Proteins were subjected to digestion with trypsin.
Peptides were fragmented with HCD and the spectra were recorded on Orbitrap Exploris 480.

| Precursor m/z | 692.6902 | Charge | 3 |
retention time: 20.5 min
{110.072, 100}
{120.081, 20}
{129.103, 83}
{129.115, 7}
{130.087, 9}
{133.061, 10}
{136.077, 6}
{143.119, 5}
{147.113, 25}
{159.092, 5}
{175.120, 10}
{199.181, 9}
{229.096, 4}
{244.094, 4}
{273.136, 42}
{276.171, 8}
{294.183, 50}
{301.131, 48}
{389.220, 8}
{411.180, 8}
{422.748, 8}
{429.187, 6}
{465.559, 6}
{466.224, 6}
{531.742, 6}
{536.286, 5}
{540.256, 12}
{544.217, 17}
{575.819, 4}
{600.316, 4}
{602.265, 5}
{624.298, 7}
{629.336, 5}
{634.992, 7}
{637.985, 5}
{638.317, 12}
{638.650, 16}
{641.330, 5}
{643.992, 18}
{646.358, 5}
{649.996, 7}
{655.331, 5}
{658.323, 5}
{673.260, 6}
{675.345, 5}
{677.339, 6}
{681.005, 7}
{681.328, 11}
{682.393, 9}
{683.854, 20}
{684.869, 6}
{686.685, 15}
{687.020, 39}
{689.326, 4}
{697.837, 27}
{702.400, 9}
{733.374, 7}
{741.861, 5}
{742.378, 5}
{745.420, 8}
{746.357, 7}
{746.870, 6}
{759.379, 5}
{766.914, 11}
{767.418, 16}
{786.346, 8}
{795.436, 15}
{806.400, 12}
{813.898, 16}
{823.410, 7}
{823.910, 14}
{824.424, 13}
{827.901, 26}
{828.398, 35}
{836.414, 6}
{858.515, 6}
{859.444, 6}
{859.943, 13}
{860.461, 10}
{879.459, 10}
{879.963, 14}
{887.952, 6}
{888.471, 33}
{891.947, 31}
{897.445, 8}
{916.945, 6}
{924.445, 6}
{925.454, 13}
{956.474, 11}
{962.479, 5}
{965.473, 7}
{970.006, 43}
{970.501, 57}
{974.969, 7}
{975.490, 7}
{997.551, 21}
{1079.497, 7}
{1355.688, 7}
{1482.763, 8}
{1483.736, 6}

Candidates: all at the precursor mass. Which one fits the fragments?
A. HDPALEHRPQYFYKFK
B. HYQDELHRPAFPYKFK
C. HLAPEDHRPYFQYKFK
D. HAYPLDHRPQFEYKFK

B, which is HYQDELHRPAFPYKFK. Matched b and y ion counts: 8 for A, 22 for B, 9 for C and 7 for D.

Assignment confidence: 99%
Labelled peaks: 110.072 H immonium | 120.081 F immonium | 129.103 y1-18 | 129.115 R immonium | 130.087 y1-17 | 136.077 Y immonium | 147.113 y1 | 244.094 internal QD | 273.136 a2 | 276.171 y2-18 | 294.183 y2 | 301.131 b2 | 389.220 internal PYK | 411.180 b3-18 | 429.187 b3 | 531.742 b8-17^2 | 536.286 internal FPYK | 540.256 b8^2 | 544.217 b4 | 624.298 b10^2 | 673.260 b5 | 682.393 y5 | 686.685 prec-18^3 | 687.020 prec-17^3 | 689.326 b11-17^2 | 697.837 b11^2 | 702.400 y11^2 | 746.357 b12^2 | 766.914 y12^2 | 767.418 y12^2 13C | 786.346 b6 | 824.424 y13^2 | 827.901 b13^2 | 828.398 b13^2 13C | 879.459 y14-18^2 | 879.963 y14-17^2 | 888.471 y14^2 | 891.947 b14^2 | 956.474 b15-18^2 | 965.473 b15^2 | 970.006 y15^2 | 970.501 y15^2 13C | 997.551 y8 | 1079.497 b8